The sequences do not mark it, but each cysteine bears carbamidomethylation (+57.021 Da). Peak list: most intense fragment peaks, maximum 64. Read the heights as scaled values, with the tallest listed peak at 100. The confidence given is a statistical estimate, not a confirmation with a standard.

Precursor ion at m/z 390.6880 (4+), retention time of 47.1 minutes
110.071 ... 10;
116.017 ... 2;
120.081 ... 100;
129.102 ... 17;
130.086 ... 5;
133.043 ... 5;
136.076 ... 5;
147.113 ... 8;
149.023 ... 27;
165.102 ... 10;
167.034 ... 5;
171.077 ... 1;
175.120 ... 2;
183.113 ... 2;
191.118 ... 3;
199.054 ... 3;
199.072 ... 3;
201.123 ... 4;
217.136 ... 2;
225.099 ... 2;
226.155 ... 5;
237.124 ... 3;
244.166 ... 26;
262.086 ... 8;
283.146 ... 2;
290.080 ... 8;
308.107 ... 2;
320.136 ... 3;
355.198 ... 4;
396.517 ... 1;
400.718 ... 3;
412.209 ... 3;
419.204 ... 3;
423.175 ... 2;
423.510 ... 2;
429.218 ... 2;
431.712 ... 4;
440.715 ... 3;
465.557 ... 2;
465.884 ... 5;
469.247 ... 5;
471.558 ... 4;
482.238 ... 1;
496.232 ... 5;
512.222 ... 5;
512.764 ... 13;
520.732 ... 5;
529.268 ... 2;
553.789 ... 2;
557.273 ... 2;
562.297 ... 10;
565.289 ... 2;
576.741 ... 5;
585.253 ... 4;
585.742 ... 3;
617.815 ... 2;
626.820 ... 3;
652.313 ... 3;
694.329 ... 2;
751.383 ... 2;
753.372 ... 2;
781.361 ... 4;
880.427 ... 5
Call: FCEVSHVRGDEPK
ID confidence: high, 99%
PTMs: only the fixed ones; Formula: C66H102N20O22S; Calculated monoisotopic mass: 1558.7198 Da; Mass error: +2.0 ppm; Intensity explained: 61%; Bond coverage: 9 of 12; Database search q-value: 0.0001; Source protein: Uricase (NEMVEDRAFT_v1g175574, A7SYI1); Organism: Nematostella vectensis; Precursor neutral mass: 1558.723 Da; Stretches of unproven order: V7-D10
Identified fragments: 147.113 y1 +K, 244.166 y2 +P, 400.718 y7^2, 469.247 y8^2 +H, 512.764 y9^2 +S, 562.297 y10^2 +V, 626.820 y11^2 +E, 471.558 y12^3 +C, 308.107 b2 +FC, 396.517 b10^3, 129.102 y1-18, 130.086 y1-17, 226.155 y2-18, 355.198 y3-18, 553.789 y10-17^2, 617.815 y11-18^2, 225.099 internal SH, 262.086 internal CE-28, 290.080 internal CE, 110.071 imm(H), 120.081 imm(F), 133.043 imm(C(cam))

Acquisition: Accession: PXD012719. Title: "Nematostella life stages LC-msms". The material is from Nematostella vectensis. The digesting enzyme was trypsin. Instrument: Q Exactive, HCD.